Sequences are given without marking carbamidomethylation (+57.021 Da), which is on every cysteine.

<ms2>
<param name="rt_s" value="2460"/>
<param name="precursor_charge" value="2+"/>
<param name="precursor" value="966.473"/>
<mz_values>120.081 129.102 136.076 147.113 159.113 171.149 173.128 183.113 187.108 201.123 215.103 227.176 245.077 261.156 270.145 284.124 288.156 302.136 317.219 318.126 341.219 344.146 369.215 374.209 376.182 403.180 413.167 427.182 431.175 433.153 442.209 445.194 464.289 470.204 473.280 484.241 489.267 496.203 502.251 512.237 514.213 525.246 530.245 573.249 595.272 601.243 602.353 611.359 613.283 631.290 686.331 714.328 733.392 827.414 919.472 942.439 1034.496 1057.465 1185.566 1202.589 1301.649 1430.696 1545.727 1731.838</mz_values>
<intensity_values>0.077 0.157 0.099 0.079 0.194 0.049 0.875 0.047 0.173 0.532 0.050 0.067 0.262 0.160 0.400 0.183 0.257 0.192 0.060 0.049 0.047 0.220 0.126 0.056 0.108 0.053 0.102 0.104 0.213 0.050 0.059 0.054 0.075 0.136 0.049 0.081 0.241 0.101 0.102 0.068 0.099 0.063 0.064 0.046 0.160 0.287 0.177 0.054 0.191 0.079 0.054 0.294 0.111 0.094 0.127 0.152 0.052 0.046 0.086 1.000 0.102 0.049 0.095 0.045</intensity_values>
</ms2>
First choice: TVSVDEVPADWMILDNK - near certain, 99%
Mods: none
Formula: C85H134N20O29S
Monoisotopic mass: 1930.9346 Da
Share of listed intensity explained: 81%
Bonds covered: 15 of 16
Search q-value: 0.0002
Order taken from the database: T1-V2
Fragment matches: 147.113 [y1], 261.156 [y2], 376.182 [y3], 489.267 [y4], 602.353 [y5], 733.392 [y6], 919.472 [y7], 1034.496 [y8], 1202.589 [y10], 1301.649 [y11], 1430.696 [y12], 1545.727 [y13], 1731.838 [y15], 201.123 [b2], 288.156 [b3], 502.251 [b5], 631.290 [b6], 827.414 [b8], 129.102 [y1-H2O], 1185.566 [y10-NH3], 183.113 [b2-H2O], 270.145 [b3-H2O], 369.215 [b4-H2O], 484.241 [b5-H2O], 613.283 [b6-H2O], 173.128 [a2], 159.113 [internal VS-CO], 187.108 [internal VS], 215.103 [internal VD], 227.176 [internal IL], 245.077 [internal DE], 284.124 [internal PAD], 302.136 [internal SVD], 318.126 [internal WM], 344.146 [internal VDE], 431.175 [internal SVDE], 433.153 [internal DWM], 470.204 [internal PADW], 601.243 [internal PADWM], 714.328 [internal PADWMI]

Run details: The sample was digested using trypsin. Run on Q Exactive HF, fragmented with HCD.